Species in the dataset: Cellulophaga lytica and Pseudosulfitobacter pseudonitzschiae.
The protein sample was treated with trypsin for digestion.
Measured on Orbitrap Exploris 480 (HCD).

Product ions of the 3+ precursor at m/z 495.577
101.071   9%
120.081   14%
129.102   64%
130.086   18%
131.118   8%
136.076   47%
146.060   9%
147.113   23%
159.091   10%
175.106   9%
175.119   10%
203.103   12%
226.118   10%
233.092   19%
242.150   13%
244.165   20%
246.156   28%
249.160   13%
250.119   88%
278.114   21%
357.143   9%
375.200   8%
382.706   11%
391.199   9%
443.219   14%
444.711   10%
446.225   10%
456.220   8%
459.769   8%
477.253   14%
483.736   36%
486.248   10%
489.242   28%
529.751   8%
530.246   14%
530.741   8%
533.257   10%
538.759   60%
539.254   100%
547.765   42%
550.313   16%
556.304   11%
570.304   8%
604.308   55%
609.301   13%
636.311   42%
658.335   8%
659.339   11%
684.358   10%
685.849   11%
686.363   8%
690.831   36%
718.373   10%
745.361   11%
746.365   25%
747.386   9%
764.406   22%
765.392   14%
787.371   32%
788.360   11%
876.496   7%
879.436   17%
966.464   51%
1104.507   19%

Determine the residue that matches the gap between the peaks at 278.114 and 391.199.
For a gap of 113.085, the match is leucine or isoleucine (L/I), with residue mass 113.084.

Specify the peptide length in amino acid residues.
12 residues in total.

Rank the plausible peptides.
1. NYIQSDKFNEAR - high, 99%

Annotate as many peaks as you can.
Imm-Q: 101.071
Imm-F: 120.081
Imm-Y: 136.076
y1: 175.119
internal IQ: 242.150
y2: 246.156
a2: 250.119
b2: 278.114
y3: 375.200
y6++: 382.706
b3: 391.199
y8++: 483.736
y4: 489.242
y9-H2O++: 538.759
y9-NH3++: 539.254
y9++: 547.765
y10++: 604.308
y5: 636.311
y6-NH3: 747.386
y6: 764.406
y7: 879.436
y8: 966.464